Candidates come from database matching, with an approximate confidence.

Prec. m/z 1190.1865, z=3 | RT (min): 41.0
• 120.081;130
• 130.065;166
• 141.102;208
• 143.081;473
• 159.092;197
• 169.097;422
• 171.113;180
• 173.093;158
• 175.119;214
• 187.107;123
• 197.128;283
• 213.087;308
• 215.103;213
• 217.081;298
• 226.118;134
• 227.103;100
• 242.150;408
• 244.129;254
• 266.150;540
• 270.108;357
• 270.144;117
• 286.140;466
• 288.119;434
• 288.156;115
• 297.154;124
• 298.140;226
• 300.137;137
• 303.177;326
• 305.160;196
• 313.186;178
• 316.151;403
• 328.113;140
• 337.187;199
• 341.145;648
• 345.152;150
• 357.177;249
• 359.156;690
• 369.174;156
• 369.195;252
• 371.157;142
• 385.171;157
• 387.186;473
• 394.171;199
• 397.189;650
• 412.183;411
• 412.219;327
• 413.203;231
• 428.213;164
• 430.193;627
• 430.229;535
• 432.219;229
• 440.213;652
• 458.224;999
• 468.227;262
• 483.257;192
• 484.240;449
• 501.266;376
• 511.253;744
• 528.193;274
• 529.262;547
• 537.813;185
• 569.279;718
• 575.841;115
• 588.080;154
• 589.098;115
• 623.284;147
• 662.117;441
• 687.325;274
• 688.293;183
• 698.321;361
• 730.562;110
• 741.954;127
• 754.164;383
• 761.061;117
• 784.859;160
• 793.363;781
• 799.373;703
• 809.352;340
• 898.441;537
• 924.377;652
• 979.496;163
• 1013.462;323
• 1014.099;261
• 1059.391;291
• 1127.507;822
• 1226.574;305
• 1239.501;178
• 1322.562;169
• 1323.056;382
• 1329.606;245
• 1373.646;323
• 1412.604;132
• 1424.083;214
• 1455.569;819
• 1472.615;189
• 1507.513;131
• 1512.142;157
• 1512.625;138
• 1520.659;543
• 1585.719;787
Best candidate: AATDVAPPAMPEADDWETDPDFVNDVTEHEQR, probability 0.99
PTMs: none
Calculated mass: 3567.5372 Da
Share of listed intensity explained: 68%
Measured neutral mass: 3567.538 Da
Stretches of unproven order: P7-M10, P11-D19, P20-D21
Explained peaks: 458.224 [b5+] | 1127.507 [y9+] | 1585.719 [y13+] | 793.363 [y13++] | 511.253 [b6-H2O+] | 569.279 [y4+] | 799.373 [y6+] | 359.156 [b4+] | 440.213 [b5-H2O+] | 397.189 [internal PPAM] | 341.145 [b4-H2O+] | 430.193 [internal NDVT] | 529.262 [b6+] | 1520.659 [y26++] | 266.150 [internal APP] | 898.441 [y7+] | 430.229 [a5+] | 387.186 [internal ATDV] | 143.081 [b2+] | 286.140 [internal DVA] | 288.119 [internal ATD] | 169.097 [internal AP] | 316.151 [internal TDV] | 1323.056 [y22++ 13C] | 501.266 [a6+] | 698.321 [y5+] | 270.108 [internal ATD-H2O] | 303.177 [y2+] | 1013.462 [y8+] | 1373.646 [y11+] | 213.087 [internal DP] | 1226.574 [y10+] | 217.081 [internal TD] | 528.193 [internal PEADD] | 687.325 [y11++] | 244.129 [b3+] | 432.219 [y3+] | 298.140 [internal PEA] | 175.119 [y1+] | 215.103 [internal DV] | 141.102 [internal AP-CO] | 337.187 [internal APPA] | 159.092 [W immonium] | 688.293 [internal PDFVND] | 171.113 [internal VA] | 1322.562 [y22++] | 428.213 [internal VNDV] | 784.859 [y13-NH3++] | 173.093 [internal AT] | 1512.142 [y26-NH3++] | 623.284 [internal PPAMPE] | 328.113 [internal DPD] | 300.137 [internal PAM] | 226.118 [b3-H2O+] | 120.081 [F immonium] | 187.107 [internal DV-CO] | 227.103 [internal PE]

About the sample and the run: Enzyme used for proteolysis: trypsin. MS/MS acquired on Orbitrap Fusion.